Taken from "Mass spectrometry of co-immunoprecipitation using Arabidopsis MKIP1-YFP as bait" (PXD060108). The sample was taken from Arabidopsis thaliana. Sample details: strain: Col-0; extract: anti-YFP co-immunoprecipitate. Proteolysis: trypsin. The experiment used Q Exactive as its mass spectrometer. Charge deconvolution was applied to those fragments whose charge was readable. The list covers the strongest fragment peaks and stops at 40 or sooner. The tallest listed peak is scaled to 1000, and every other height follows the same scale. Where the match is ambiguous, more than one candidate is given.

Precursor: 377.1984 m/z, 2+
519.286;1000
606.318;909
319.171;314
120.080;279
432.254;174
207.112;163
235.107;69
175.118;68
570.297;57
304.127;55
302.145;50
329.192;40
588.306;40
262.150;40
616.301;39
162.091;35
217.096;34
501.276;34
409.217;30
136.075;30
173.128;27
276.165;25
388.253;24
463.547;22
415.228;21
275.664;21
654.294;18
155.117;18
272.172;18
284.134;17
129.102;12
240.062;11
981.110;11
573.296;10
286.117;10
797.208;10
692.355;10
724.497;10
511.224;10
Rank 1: FSSIGSR
How sure: 99%
Molecular formula: C32H52N10O11
Error: +0.7 ppm
Bonds covered: 6 of 6
Order not shown by the fragments: none
Interpreted peaks:
519.286 y5
606.318 y6
319.171 y3
120.080 F immonium
432.254 y4
207.112 a2
235.107 b2
175.118 y1
304.127 b3-H2O
302.145 y3-NH3
588.306 y6-H2O
262.150 y2
217.096 b2-H2O
501.276 y5-H2O
415.228 y4-NH3